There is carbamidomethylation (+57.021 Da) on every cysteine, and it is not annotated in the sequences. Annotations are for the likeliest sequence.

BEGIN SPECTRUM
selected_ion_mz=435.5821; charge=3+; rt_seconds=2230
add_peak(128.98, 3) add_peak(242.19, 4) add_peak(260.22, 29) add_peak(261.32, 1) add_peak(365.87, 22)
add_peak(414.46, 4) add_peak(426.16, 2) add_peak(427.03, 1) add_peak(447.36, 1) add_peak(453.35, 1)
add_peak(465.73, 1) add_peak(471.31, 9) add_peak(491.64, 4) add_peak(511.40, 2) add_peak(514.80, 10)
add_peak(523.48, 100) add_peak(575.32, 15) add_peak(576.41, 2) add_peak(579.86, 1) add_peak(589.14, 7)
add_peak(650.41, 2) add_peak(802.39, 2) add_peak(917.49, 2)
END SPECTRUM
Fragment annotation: 128.98 (y1-H2O+) | 242.19 (y2-H2O+) | 260.22 (y2+) | 365.87 (y7++) | 414.46 (y8-H2O++) | 523.48 (b10++) | 575.32 (b5+) | 576.41 (b5+ iso1) | 589.14 (y11++) | 802.39 (b8+)
Match: KM(ox)LADAGVKDLK
Confidence in the match: 99%
Calculated mass: 1303.7170 Da
Error: +5.7 ppm
Intensity explained: 83%
Backbone bonds with an ion: 4 of 11
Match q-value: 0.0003
Observed mass: 1303.724 Da
Stretches of unproven order: M2-D5, A6-V8, K9-D10, L11-K12

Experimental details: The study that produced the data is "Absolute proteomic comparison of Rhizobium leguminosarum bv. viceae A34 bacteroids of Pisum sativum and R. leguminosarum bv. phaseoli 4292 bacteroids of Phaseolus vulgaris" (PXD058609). Conditions of this sample: material: root nodule bacteroids. Digested with trypsin. Fragmentation by CID; spectra measured on LTQ Orbitrap. Low-resolution MS/MS; allow 0.5 m/z on fragment masses.